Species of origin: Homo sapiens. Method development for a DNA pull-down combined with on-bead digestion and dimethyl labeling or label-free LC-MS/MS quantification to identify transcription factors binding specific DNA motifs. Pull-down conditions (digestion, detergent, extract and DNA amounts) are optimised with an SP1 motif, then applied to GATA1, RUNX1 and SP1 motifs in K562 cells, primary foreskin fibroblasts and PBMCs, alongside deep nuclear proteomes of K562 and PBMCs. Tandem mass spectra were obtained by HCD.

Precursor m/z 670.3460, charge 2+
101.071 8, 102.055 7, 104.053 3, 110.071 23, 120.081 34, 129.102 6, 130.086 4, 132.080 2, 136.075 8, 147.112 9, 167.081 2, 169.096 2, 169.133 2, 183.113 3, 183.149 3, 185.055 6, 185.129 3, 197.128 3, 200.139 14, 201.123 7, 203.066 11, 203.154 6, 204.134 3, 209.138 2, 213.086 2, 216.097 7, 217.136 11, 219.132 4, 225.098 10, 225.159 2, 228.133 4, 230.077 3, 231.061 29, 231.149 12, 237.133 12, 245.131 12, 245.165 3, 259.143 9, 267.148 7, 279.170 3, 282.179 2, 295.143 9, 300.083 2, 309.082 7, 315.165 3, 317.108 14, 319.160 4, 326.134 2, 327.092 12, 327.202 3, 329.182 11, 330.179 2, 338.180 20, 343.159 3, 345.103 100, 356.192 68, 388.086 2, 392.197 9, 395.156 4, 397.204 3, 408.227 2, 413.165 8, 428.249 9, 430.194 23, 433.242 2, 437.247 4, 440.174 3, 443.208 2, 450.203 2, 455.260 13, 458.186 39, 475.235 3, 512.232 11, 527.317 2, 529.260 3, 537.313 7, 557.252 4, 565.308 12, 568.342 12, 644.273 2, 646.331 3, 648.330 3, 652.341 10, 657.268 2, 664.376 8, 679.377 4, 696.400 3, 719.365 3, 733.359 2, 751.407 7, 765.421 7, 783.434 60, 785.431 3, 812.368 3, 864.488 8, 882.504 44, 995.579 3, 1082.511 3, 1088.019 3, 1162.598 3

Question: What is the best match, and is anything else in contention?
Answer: DDNLVSQLVHSL
Est. probability: 0.99

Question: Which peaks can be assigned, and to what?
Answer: 219.132 [y(2)]; 356.192 [y(3)]; 455.260 [y(4)]; 568.342 [y(5)]; 696.400 [y(6)]; 783.434 [y(7)]; 882.504 [y(8)]; 995.579 [y(9)]; 231.061 [b(2)]; 345.103 [b(3)]; 458.186 [b(4)]; 557.252 [b(5)]; 201.123 [y(2)-H2O]; 338.180 [y(3)-H2O]; 437.247 [y(4)-H2O]; 679.377 [y(6)-NH3]; 765.421 [y(7)-H2O]; 864.488 [y(8)-H2O]; 433.242 [y(8)-NH3²⁺]; 327.092 [b(3)-H2O]; 440.174 [b(4)-H2O]; 203.066 [a(2)]; 317.108 [a(3)]; 430.194 [a(4)]; 529.260 [a(5)]; 200.139 [internal NL-CO]; 209.138 [internal VH-CO]; 216.097 [internal SQ]; 225.098 [internal HS]; 228.133 [internal NL]; 230.077 [internal DN]; 237.133 [internal VH]; 315.165 [internal VSQ]; 327.202 [internal NLV]; 329.182 [internal SQL]; 343.159 [internal DNL]; 428.249 [internal LVSQ]; 101.071 [Q immonium]; 110.071 [H immonium]

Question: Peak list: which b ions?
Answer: b2, b3, b4 and b5.

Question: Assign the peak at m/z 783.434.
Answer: Peak m/z 783.434 -> y(7): the last 7 residues (SQLVHSL), charge 1+.

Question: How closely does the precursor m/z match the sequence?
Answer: We calculate m/z 670.3462, so the error is -0.4 ppm.

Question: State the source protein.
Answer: Nipped-B-like protein (NIPBL, Q6KC79), residues 58 to 69.